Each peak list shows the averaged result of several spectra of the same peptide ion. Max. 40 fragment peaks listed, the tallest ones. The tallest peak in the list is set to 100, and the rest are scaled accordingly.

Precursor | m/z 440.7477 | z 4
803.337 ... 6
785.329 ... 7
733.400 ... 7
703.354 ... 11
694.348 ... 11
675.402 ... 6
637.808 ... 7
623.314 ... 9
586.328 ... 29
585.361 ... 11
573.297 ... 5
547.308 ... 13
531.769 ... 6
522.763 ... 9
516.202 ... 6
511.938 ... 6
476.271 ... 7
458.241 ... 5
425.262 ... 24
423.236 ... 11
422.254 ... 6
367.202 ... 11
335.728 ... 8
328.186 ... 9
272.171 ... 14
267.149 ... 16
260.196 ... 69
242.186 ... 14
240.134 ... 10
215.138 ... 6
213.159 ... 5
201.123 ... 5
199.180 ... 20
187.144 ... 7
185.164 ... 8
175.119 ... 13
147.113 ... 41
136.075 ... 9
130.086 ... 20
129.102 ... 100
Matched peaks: 147.113 y1 +K | 260.196 y2 +I | 476.271 y4 +TD | 547.308 y5 +A | 675.402 y6 +K | 531.769 y9(2+) +EEE | 703.354 y12(2+) +ETL | 511.938 y13(3+) +K | 585.361 b5 | 129.102 y1-H2O | 130.086 y1-NH3 | 242.186 y2-H2O | 458.241 y8-H2O(2+) | 522.763 y9-H2O(2+) | 694.348 y12-H2O(2+) | 199.180 a2 | 187.144 internal TL-CO | 215.138 internal TL
Suggested sequence: LLKETLEEEKATDIK
ID confidence: very high, 99%
Matched intensity: 62%; Cleavages seen: 9 of 14; Organism: Escherichia coli

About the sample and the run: Sample: Escherichia coli. The method of fragmentation was HCD.